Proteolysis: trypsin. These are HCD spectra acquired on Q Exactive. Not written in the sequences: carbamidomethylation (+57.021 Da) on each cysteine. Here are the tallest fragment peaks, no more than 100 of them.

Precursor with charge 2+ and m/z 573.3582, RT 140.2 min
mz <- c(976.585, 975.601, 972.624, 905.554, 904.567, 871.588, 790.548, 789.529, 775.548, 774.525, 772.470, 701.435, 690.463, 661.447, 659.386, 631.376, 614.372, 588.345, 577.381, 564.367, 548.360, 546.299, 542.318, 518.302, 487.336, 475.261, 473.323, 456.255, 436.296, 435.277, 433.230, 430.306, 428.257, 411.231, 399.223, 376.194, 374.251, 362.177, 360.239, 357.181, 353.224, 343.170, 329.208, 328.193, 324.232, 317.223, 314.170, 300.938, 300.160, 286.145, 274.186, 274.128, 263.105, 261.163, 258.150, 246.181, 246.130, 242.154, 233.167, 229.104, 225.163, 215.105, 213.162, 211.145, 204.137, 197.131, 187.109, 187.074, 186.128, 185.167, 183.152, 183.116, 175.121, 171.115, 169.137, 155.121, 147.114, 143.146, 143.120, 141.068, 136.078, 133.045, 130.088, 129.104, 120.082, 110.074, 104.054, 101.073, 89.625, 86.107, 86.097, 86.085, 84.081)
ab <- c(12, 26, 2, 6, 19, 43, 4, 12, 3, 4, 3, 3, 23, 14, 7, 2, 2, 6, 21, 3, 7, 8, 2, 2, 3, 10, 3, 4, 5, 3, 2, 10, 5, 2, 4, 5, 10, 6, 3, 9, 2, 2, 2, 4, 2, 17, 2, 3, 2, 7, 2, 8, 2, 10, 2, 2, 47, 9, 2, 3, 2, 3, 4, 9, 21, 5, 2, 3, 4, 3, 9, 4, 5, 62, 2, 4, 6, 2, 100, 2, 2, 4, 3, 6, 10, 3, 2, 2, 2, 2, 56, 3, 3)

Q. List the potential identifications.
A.
1. ALGDVFLLIGK | 0.95

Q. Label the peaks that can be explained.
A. imm K-NH3 at 84.08; imm L/I at 86.10; imm F at 120.08; y1-H2O at 129.10; y1-NH3 at 130.09; y1 at 147.11; y2-NH3 at 187.11; y2 at 204.14; b3 at 242.15; int. LGD at 286.15; y3 at 317.22; b4 at 357.18; int. DVF at 362.18; int. FLL at 374.25; a5 at 428.26; y4 at 430.31; b5 at 456.26; int. DVFL at 475.26; int. FLLI at 487.34; y6 at 690.46; y7 at 789.53; y8 at 904.57

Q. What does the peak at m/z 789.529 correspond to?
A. The peak at m/z 789.529 is y7: the last 7 residues (VFLLIGK), charge 1+.

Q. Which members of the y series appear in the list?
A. y1, y2, y3, y4, y6, y7 and y8.